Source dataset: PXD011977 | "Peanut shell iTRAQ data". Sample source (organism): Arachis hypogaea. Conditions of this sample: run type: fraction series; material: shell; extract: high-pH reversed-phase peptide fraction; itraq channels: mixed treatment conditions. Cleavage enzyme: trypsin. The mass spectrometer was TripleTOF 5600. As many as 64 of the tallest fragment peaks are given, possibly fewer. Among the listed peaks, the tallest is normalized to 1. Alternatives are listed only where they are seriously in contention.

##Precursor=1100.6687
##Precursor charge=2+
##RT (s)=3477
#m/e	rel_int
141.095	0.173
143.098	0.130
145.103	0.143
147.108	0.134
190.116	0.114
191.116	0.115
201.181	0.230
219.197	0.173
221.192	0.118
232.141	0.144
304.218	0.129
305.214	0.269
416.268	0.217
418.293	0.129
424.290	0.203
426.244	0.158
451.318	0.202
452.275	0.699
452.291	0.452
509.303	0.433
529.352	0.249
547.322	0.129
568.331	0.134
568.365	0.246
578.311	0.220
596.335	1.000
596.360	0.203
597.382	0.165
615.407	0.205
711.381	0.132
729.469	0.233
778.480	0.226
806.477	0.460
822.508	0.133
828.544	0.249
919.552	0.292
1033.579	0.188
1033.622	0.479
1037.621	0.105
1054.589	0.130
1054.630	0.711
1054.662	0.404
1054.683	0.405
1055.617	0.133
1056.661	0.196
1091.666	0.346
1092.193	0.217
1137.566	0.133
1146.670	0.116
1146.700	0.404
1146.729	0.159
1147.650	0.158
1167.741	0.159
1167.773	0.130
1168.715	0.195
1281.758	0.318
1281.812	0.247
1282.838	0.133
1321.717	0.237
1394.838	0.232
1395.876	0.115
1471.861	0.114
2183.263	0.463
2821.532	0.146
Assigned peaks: 232.14 (y2), 305.21 (intact tag), 416.27 (y4), 424.29 (a1), 452.28 (b1), 509.30 (b2), 529.35 (y5), 568.33 (a3), 596.34 (b3), 729.47 (y7), 778.48 (a5), 806.48 (b5), 828.54 (y8), 919.55 (b6), 1033.58 (b7), 1054.63 (y10), 1091.67 (precursor-H2O^2), 1146.67 (b8), 1281.76 (y12), 1394.84 (y13), 1471.86 (b11)
Ranking: {"[+304.2054]-FGSPLLNLPEVSIIAIGR": "firm"}
PTMs: an iTRAQ 8-plex tag on the N-terminus
Elemental formula: C95[13C]7H170N25[15N]O27
Monoisotopic mass: 2199.2934 Da
Matched intensity: 44%
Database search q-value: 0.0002
Observed mass: 2199.323 Da
Residues whose order the peaks leave open: P4-L5, P9-E10, S12-I13, A15-I16, G17-R18